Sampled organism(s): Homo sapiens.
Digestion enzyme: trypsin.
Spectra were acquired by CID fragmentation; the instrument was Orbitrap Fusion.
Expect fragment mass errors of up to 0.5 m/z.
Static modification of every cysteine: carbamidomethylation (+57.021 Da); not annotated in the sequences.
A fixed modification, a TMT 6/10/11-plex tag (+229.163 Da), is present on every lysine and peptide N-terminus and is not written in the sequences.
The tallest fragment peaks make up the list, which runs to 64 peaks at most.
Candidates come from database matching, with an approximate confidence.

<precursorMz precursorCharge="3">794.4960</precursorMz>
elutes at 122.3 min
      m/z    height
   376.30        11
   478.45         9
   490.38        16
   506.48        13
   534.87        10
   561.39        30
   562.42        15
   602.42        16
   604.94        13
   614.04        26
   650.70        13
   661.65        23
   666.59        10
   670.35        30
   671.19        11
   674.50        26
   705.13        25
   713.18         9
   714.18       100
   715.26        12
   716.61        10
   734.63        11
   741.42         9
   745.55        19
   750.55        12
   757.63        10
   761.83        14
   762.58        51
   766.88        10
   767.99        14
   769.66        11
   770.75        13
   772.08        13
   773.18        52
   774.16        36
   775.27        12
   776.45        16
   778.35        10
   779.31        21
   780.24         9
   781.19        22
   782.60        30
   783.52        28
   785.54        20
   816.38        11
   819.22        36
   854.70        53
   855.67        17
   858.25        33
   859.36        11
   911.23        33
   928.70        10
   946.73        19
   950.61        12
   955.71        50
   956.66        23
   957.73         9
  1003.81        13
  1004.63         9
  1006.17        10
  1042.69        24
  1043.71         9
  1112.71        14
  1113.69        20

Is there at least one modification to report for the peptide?
No, none.

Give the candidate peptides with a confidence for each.
* KEPVVGGTLSPLALANK - 99%

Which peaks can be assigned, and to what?
376.30 -> y1; 490.38 -> y2; 506.48 -> b5^2+; 534.87 -> b6^2+; 561.39 -> y3; 562.42 -> y3 isotope; 614.04 -> b8^2+; 661.65 -> b9-18^2+; 670.35 -> b9^2+; 674.50 -> y4; 705.13 -> b10-18^2+; 714.18 -> b10^2+; 716.61 -> b2; 745.55 -> y5; 762.58 -> b11^2+; 819.22 -> b12^2+; 854.70 -> b13^2+; 911.23 -> b14^2+; 946.73 -> b15^2+; 955.71 -> y7; 956.66 -> y7 isotope; 1003.81 -> b16^2+; 1042.69 -> y8; 1043.71 -> y8 isotope

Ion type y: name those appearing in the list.
y1, y2, y3, y4, y5, y7 and y8.

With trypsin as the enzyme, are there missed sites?
After K1; 1 in total.

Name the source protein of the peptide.
Period circadian protein homolog 1 (PER1, O15534), residues 695 to 711.

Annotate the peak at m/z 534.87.
m/z 534.87 corresponds to b6^2+, i.e. the first 6 residues (KEPVVG), charge 2+.